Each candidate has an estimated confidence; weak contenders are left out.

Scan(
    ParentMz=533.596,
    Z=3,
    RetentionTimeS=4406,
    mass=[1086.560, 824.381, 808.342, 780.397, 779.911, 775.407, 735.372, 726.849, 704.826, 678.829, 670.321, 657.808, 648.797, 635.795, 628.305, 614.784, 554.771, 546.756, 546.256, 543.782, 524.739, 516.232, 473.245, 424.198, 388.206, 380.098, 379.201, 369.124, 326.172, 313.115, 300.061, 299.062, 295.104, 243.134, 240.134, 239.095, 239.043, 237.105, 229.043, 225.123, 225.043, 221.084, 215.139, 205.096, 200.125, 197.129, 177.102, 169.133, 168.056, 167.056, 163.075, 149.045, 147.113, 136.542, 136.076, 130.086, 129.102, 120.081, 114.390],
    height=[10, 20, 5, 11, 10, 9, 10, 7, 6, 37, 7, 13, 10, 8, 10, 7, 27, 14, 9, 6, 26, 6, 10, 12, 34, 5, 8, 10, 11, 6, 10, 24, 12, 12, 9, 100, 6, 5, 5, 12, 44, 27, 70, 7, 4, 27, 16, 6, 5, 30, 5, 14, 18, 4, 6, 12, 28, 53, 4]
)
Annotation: 147.113: y1, 775.407: y6, 388.206: y6++, 554.771: y9++, 628.305: y10++, 678.829: y11++, 735.372: y12++, 243.134: b2, 824.381: b7, 129.102: y1-H2O, 130.086: y1-NH3, 379.201: y6-H2O++, 670.321: y11-NH3++, 225.123: b2-H2O, 326.172: b3-H2O, 473.245: b4-H2O, 546.256: b9-H2O++, 546.756: b9-NH3++, 215.139: a2, 169.133: internal PV-CO, 197.129: internal PV, 120.081: immonium F
Assignment: ELTFPVDERNTQK with a sodium ion in place of a proton (+21.982 Da); the site is not settled [very likely, 90%]
Observed mass: 1597.766 Da

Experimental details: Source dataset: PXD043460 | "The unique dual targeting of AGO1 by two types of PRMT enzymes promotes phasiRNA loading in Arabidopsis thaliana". Sample source (organism): Arabidopsis thaliana. Experimental condition: extract: in-gel trypsin digest. Protease: trypsin. Source instrument: Q Exactive.